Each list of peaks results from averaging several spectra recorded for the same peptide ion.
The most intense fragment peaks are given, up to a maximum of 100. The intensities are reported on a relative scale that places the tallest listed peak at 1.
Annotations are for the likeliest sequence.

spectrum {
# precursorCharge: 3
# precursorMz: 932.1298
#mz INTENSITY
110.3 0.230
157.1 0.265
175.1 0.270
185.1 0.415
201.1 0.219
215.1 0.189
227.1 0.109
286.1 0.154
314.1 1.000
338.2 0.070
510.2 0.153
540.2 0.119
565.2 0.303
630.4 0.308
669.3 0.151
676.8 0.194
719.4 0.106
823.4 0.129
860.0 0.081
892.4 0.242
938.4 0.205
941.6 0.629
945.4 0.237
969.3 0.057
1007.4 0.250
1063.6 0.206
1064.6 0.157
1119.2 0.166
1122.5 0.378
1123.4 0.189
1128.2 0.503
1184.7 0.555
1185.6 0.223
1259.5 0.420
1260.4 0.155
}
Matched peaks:
y1	175.1
y5	565.2
y8	892.4
y9	1007.4
y10	1122.5
y11	1259.5
y11++	630.4
y17++	941.6
y19++	1063.6
y20++	1128.2
y21++	1184.7
b2	185.1
b3	314.1
b5	540.2
b6	669.3
y20-H2O++	1119.2
a3	286.1
a2 or y1-H2O	157.1
y10 isotope	1123.4
y11 isotope	1260.4
Best hit: LAEIIEMIHTASLIHDDVIDDSGMR
Chance of being right: 99%
Modifications: none
Cleavages seen: 12 of 24
Residues whose order the peaks leave open: L1-A2, M7-I8, H9-I14, V18-D20, D21-M24

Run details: This sample is of Zea mays origin. Acquired with HCD fragmentation. Fragment tolerance: 0.5 m/z.